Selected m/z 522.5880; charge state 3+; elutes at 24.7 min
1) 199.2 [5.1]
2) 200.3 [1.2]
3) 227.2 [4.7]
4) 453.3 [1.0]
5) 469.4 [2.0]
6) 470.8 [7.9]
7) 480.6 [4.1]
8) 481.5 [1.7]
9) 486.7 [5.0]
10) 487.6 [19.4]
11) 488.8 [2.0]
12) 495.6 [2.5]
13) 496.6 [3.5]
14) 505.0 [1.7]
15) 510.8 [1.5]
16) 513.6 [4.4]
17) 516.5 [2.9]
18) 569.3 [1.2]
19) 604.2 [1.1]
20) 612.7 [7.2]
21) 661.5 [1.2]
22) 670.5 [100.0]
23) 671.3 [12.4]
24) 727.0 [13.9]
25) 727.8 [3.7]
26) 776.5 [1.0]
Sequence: LLDSFAEKENRED
Confidence: confident
Mods: none; Theoretical neutral mass: 1564.7369 Da; Precursor mass error: +3.4 ppm; Matched intensity: 75%; Cleavages seen: 5 of 12; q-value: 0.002; Observed mass: 1564.742 Da; Order not fixed by the main ion series: S4-F5, A6-E7, K8-D13
Peak identities: a2 199.2, b2 227.2, y8-H2O++ 486.7, y8-NH3++ 487.6, y8++ 495.6, y10++ 612.7, y11++ 670.5, y12++ 727.0, b7 776.5

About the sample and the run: This one is from Eubacterium limosum. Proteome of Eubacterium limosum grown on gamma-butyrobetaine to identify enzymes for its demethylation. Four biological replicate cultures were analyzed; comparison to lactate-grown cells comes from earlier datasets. Sample details: strain: ATCC 8486; genome: CP019962.1; material: cells; treatment: gamma-butyrobetaine as growth substrate; dose: 50 mM; medium: defined anaerobic low salt medium. Enzymatic digestion was performed using trypsin. Analysis was carried out on Orbitrap Fusion. Low-resolution MS/MS; allow 0.5 m/z on fragment masses.